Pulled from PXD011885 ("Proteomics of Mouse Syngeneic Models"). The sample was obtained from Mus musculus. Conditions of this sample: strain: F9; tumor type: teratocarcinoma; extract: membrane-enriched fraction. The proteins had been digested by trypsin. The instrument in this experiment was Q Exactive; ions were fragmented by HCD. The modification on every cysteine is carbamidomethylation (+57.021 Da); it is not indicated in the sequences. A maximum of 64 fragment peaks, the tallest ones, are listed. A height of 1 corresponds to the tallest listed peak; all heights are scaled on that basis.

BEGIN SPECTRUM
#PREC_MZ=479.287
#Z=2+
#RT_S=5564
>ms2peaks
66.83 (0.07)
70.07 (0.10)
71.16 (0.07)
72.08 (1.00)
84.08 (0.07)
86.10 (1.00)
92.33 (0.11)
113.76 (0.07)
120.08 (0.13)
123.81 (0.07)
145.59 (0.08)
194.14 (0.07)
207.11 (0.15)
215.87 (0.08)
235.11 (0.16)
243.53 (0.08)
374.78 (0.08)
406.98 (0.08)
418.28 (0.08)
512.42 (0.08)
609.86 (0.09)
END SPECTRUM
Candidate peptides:
  FSLHLKGR - 60%
Measured neutral mass: 956.559 Da
Peak assignments: 86.10 immonium L/I, 235.11 b2, 207.11 a2, 120.08 immonium F, 84.08 immonium K-NH3